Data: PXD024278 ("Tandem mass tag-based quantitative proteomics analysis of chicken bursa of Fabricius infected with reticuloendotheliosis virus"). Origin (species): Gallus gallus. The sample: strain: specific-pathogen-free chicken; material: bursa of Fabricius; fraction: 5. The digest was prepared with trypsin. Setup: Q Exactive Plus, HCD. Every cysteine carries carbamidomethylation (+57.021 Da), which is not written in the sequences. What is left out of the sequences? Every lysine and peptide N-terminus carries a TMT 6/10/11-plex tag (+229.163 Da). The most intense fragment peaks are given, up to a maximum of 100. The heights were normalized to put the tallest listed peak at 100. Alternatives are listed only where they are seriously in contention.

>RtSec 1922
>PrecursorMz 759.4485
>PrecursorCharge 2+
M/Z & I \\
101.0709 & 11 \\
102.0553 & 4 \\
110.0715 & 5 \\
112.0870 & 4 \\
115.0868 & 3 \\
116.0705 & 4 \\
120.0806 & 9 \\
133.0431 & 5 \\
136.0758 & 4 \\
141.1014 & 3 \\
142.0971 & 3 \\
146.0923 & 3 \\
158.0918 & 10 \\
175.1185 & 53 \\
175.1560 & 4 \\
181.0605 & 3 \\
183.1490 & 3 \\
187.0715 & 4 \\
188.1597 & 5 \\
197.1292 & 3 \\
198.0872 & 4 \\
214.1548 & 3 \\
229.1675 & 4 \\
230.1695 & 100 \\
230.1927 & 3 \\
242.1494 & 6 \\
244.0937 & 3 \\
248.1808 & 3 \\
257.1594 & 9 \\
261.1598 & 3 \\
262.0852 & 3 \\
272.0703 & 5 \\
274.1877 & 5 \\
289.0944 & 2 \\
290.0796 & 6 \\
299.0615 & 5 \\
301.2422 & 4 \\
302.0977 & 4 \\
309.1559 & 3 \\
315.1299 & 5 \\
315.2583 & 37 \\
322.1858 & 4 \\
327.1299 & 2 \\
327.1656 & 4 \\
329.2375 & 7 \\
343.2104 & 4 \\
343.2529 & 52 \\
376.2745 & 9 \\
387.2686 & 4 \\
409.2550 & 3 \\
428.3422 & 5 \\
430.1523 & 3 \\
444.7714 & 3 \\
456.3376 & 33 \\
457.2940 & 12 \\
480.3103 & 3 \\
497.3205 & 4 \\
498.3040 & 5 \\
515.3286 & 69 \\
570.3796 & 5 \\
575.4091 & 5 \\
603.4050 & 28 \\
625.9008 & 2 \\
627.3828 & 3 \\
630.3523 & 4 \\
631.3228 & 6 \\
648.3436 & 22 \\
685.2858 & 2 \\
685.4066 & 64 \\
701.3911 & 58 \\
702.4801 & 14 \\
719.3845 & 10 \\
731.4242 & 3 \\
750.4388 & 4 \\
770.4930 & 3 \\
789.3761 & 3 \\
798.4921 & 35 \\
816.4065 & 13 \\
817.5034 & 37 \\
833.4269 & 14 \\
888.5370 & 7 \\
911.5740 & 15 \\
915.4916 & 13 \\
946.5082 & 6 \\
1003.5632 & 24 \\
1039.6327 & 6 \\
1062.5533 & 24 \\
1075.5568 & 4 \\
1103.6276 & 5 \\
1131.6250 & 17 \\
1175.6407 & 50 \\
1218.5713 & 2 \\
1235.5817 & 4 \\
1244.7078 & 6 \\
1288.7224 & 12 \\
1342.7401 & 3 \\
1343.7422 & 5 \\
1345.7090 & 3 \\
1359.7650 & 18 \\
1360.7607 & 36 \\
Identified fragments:
ion	m/z
y1 +R	175.1185
y2 +V	274.1877
y3 +I	387.2686
y4 +Q	515.3286
y5 +D	630.3523
y6 +A	701.3911
y8 +VD	915.4916
y9 +F	1062.5533
y10 +L	1175.6407
b1 +I	343.2529
b2 +L	456.3376
b3 +F	603.4050
b4 +V	702.4801
b5 +D	817.5034
b6 +A	888.5370
b7 +D	1003.5632
b8 +Q	1131.6250
b9 +I	1244.7078
y1-NH3	158.0918
y2-NH3	257.1594
y4-H2O	497.3205
y4-NH3	498.3040
a1	315.2583
a2	428.3422
a3	575.4091
a8	1103.6276
p-H2O++	750.4388
int DA	187.0715
int QI-CO	214.1548
int QI	242.1494
int DQ	244.0937
int LF	261.1598
int DAD	302.0977
int ADQ	315.1299
int DADQ	430.1523
Q immonium	101.0709
R-NH3 immonium	112.0870
F immonium	120.0806
tag ion	230.1695
Rank 1: ILFVDADQIVR (confidence 0.60) / IIFVDADQIVR (confidence 0.40)
Probably co-isolated: VQLDIIQCELNAPTQFR (3+, m/z 758.74): y2 322.1858, b2 457.2940, b3 570.3796, y5 648.3436, b4 685.4066, y6 719.3845, b5 798.4921, y7 833.4269, b6 911.5740, y8 946.5082, b7 1039.6327, y9 1075.5568, y10 1235.5817